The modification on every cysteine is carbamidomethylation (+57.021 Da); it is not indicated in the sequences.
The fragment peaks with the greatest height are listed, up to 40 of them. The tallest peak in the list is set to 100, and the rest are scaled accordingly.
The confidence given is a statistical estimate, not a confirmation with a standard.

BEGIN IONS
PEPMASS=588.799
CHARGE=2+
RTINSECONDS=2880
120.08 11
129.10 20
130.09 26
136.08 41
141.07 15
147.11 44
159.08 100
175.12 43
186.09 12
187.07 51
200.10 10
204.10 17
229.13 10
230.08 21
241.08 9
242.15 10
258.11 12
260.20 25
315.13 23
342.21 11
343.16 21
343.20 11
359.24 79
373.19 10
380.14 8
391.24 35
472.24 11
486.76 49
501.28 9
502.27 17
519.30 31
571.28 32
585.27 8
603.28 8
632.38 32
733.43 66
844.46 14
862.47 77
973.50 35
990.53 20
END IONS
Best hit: DAQETLQMLK
Reliability: very strong, 99%
Calculated mass: 1175.5856 Da
Observed mass: 1175.583 Da
What each peak is: y1 147.11, y2 260.20, y3 391.24, y4 519.30, y5 632.38, y6 733.43, y7 862.47, y8 990.53, b2 187.07, b3 315.13, y1-H2O 129.10, y1-NH3 130.09, y4-H2O 501.28, y4-NH3 502.27, y7-H2O 844.46, y8-NH3 973.50, y8-H2O(2+) 486.76, a2 159.08, internal AQ 200.10, internal LQ 242.15, internal QE 258.11, internal TLQ 343.20, internal LQM 373.19, internal QETL 472.24

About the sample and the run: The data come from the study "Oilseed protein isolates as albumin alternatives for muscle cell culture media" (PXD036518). Recorded for this sample: organism: Brassica napus; material: rapeseed protein isolate; extract: alkaline extraction, acid precipitation, soluble at pH 7.2, ultrafiltration 3 kDa. Proteins were subjected to digestion with trypsin. Acquired on Orbitrap Exploris 480 with HCD.